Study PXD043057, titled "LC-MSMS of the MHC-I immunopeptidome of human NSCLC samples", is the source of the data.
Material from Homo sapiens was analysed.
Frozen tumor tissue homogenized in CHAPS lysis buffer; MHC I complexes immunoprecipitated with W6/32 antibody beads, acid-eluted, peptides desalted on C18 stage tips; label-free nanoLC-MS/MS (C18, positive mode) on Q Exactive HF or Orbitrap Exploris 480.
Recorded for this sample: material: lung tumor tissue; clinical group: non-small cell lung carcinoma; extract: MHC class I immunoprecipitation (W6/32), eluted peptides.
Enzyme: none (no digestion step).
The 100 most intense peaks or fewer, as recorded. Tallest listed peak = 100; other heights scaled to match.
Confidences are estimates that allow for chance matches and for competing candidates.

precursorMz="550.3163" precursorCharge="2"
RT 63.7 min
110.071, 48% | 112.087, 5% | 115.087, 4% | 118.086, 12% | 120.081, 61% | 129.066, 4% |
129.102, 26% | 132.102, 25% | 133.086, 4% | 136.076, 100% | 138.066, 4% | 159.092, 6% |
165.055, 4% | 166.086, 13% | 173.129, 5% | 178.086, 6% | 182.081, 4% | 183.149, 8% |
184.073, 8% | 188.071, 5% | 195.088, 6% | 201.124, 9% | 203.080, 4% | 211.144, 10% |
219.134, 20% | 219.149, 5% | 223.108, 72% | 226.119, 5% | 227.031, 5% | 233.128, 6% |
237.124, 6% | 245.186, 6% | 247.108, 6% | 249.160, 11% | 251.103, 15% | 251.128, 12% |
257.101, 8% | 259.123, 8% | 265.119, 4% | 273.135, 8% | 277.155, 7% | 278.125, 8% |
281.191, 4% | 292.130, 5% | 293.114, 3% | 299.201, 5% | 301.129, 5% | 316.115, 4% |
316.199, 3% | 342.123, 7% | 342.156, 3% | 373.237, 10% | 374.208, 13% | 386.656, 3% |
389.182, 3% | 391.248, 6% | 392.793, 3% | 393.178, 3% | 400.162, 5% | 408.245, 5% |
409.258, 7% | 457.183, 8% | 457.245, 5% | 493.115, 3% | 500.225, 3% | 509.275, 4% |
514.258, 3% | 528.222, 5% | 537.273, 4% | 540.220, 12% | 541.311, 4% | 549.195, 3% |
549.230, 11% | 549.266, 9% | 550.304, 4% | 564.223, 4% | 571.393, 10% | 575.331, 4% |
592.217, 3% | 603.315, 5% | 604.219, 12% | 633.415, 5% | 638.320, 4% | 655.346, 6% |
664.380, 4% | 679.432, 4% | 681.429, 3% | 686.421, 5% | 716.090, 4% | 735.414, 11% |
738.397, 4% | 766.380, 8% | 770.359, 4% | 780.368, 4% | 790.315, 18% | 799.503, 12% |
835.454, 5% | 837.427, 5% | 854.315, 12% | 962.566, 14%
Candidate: HYIDVARLL
Confidence in the match: secure, 99%
Modifications: none; Elemental formula: C51H82N14O13; Theoretical neutral mass: 1098.6186 Da; Error: -0.5 ppm; Intensity explained: 26%; From protein: Serine/threonine-protein kinase SMG1 (SMG1, Q96Q15); Species: Homo sapiens; Measured neutral mass: 1098.618 Da; Order taken from the database: V5-R7
Explained peaks:
- H immonium, 110.071
- R-NH3 immonium, 112.087
- y1, 132.102
- Y immonium, 136.076
- y2, 245.186
- a2, 273.135
- b2, 301.129
- y7-H2O 2+, 391.248
- p-H2O 2+, 541.311
- y5, 571.393
- y6, 686.421
- y7, 799.503
- y8, 962.566